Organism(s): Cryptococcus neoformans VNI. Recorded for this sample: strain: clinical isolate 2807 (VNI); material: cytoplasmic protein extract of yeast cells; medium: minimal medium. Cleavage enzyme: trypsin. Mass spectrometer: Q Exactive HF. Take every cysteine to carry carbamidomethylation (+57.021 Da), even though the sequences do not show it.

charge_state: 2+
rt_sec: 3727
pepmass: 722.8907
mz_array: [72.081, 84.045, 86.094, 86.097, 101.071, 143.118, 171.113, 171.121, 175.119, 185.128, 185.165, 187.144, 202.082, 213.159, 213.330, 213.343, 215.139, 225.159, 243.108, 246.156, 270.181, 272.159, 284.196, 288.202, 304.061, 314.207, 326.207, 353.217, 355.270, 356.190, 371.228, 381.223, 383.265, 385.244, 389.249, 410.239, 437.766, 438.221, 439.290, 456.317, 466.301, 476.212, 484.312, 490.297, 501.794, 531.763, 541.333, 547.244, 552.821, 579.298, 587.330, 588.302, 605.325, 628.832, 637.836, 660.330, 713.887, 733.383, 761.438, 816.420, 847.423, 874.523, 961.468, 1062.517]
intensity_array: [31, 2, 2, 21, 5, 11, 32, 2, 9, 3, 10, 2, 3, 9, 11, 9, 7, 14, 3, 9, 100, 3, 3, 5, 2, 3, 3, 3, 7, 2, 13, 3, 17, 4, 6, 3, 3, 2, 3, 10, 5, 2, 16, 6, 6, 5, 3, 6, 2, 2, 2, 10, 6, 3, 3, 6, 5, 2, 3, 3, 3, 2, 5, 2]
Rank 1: GIVLTGGNQDTTLR 0.99
Molecular formula: C60H105N19O22; Mass error: -0.9 ppm; Intensity explained: 77%; Cleavages seen: 12 of 13; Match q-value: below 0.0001; Species: Cryptococcus neoformans; Precursor neutral mass: 1443.767 Da; Residues the ladder does not order: G1-I2
Ions assigned: Imm-V (72.081) | Imm-Q-17 (84.045) | Imm-L/I (86.097) | Imm-Q (101.071) | a2 (143.118) | b2 (171.113) | y1 (175.119) | internal IV-28 (185.165) | internal LT-28 (187.144) | internal IV (213.159) | internal LT (215.139) | internal NQ (243.108) | b3 (270.181) | internal LTG (272.159) | y2 (288.202) | internal VLT (314.207) | a4 (355.270) | internal VLTG (371.228) | b4 (383.265) | y3 (389.249) | a5 (456.317) | b5-18 (466.301) | b5 (484.312) | y4 (490.297) | y10^2+ (531.763) | b6 (541.333) | y11-18^2+ (579.298) | y11^2+ (588.302) | y5 (605.325) | y12-18^2+ (628.832) | y12^2+ (637.836) | parent-18^2+ (713.887) | y6 (733.383) | y7 (847.423) | y9 (961.468) | y10 (1062.517)
Looks chimeric with: SGHRPLLIQTSGTGVLADDAR, 3+, precursor 722.05. Ions: y2 (246.156) | b4 (438.221) | y4 (476.212) | y5 (547.244) | y6 (660.330) | b7 (761.438) | y8 (816.420) | b8 (874.523)